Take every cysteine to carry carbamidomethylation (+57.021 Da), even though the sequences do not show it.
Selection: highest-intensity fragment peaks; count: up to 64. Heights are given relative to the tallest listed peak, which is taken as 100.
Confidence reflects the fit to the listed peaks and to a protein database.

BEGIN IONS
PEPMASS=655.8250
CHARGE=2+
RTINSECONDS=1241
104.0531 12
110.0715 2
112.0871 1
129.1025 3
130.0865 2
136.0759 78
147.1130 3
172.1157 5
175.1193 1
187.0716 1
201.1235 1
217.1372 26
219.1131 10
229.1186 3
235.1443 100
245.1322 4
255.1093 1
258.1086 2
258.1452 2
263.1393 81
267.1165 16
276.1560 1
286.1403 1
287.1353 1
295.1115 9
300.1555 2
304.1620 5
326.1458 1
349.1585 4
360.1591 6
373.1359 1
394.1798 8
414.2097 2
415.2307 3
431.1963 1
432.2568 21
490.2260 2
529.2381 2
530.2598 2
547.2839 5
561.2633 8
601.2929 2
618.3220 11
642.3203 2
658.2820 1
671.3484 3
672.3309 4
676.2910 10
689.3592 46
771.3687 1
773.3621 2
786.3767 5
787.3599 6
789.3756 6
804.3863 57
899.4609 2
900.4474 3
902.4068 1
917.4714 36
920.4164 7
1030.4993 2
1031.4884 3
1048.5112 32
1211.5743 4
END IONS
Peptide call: VYMIDAADREK
Conf.: very strong
PTMs: none | Chemical formula: C56H91N15O19S | Theoretical neutral mass: 1309.6336 Da | Bonds covered: 10 of 10 | Source protein: ADP-ribosylation factor-like protein 8B (ARL8B, Q9NVJ2) | Organism: Homo sapiens | Neutral mass: 1309.635 Da
Identified fragments: {"imm M": 104.0531, "imm R-17": 112.0871, "y1-18": 129.1025, "y1-17": 130.0865, "imm Y": 136.0759, "y1": 147.1130, "internal-DA": 187.0716, "internal-ID-28": 201.1235, "internal-ID": 229.1186, "a2": 235.1443, "b2-18": 245.1322, "internal-DAA": 258.1086, "y2-18": 258.1452, "b2": 263.1393, "internal-YM-28": 267.1165, "y2": 276.1560, "internal-YM": 295.1115, "internal-IDA": 300.1555, "internal-MID": 360.1591, "internal-DAAD": 373.1359, "b3": 394.1798, "internal-AADR": 414.2097, "y3-17": 415.2307, "internal-MIDA": 431.1963, "y3": 432.2568, "y4-17": 530.2598, "y4": 547.2839, "y5-17": 601.2929, "y5": 618.3220, "y6-18": 671.3484, "y6-17": 672.3309, "y6": 689.3592, "y7-18": 786.3767, "y7-17": 787.3599, "y7": 804.3863, "y8-18": 899.4609, "y8-17": 900.4474, "y8": 917.4714, "y9-18": 1030.4993, "y9-17": 1031.4884, "y9": 1048.5112, "y10": 1211.5743}

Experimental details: The sample was prepared from Homo sapiens. Sample details: clinical group: histologically normal; time: adult; material: monocytes; extract: basic reversed-phase peptide fractionation; method: basic reversed-phase fractionation, LTQ Orbitrap Velos; fraction: 14. The data were collected using HCD fragmentation.